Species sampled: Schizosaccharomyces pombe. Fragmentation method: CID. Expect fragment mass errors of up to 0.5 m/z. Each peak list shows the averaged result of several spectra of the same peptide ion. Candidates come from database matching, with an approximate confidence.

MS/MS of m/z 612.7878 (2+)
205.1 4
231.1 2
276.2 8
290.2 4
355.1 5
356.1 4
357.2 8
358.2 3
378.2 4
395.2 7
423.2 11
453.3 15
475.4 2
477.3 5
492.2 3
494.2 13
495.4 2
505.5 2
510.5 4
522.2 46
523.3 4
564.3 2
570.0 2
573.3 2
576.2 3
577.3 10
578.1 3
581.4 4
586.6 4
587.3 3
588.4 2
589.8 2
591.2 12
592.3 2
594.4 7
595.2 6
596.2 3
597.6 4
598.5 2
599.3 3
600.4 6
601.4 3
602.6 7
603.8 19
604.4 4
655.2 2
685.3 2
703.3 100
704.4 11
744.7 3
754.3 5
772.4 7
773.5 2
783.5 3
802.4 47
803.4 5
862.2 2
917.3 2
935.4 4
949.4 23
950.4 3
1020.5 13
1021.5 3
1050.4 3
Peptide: GFAFVSYYDR
Probability correct: 99%
Runners-up: n/a
Mods: none
Molecular formula: C59H77N13O16
Calculated mass: 1223.5611 Da
Explained intensity: 74%
Bond coverage: 7 of 9
Source protein: Eukaryotic translation initiation factor 3 subunit G (tif35, P78795)
Order not fixed by the main ion series: G1-F2, S6-Y7
Matched peaks:
205.1 4 b2
231.1 2 n/a
276.2 8 b3
290.2 4 y2
355.1 5 n/a
356.1 4 n/a
357.2 8 n/a
358.2 3 n/a
378.2 4 n/a
395.2 7 a4
423.2 11 b4
453.3 15 y3
475.4 2 n/a
477.3 5 n/a
492.2 3 n/a
494.2 13 a5
495.4 2 n/a
505.5 2 n/a
510.5 4 n/a
522.2 46 b5
523.3 4 b5 M+1
564.3 2 n/a
570.0 2 n/a
573.3 2 n/a
576.2 3 n/a
577.3 10 n/a
578.1 3 n/a
581.4 4 n/a
586.6 4 n/a
587.3 3 n/a
588.4 2 n/a
589.8 2 n/a
591.2 12 b6-H2O
592.3 2 b6-H2O M+1
594.4 7 n/a
595.2 6 n/a
596.2 3 n/a
597.6 4 n/a
598.5 2 n/a
599.3 3 y4-NH3
600.4 6 n/a
601.4 3 n/a
602.6 7 n/a
603.8 19 prec-H2O^2
604.4 4 n/a
655.2 2 n/a
685.3 2 y5-H2O
703.3 100 y5
704.4 11 y5 M+1
744.7 3 n/a
754.3 5 b7-H2O
772.4 7 b7
773.5 2 b7 M+1
783.5 3 n/a
802.4 47 y6
803.4 5 y6 M+1
862.2 2 n/a
917.3 2 n/a
935.4 4 b8
949.4 23 y7
950.4 3 y7 M+1
1020.5 13 y8
1021.5 3 y8 M+1
1050.4 3 b9